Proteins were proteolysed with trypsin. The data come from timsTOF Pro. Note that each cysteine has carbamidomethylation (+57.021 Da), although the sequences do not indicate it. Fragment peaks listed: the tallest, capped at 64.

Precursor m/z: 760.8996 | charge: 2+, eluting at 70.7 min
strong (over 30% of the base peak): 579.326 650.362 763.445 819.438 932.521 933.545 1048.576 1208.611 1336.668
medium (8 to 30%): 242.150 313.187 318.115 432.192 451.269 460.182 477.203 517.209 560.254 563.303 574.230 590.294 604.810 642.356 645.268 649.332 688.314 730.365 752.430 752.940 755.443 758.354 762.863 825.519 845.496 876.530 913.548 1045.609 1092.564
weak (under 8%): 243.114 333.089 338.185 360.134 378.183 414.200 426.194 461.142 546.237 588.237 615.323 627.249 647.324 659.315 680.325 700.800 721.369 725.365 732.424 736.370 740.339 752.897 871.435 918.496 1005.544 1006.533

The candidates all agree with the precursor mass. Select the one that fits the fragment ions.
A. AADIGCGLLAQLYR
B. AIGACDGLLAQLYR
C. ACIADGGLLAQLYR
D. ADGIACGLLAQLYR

Candidate B. Compare the matched b and y ions: 11 for A, 17 for B, 11 for C and 11 for D.

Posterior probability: 99%
Labelled peaks: b_3 242.15, b_4 313.19, CDG internal 333.09, y_2 338.19, y_3 451.27, a_6 560.25, y_4 579.33, b_6 588.24, y_10++ 604.81, b_7-H2O 627.25, b_7 645.27, y_5 650.36, b_8-H2O 740.34, b_8 758.35, y_6 763.45, b_9 871.44, y_7 876.53, y_8 933.55, y_9 1048.58, y_10 1208.61, y_12 1336.67
Looks chimeric with: MDALSSYLQEPLR (2+, m/z 761.88): y_5 642.36, y_6 755.44, y_8 1005.54, y_9 1092.56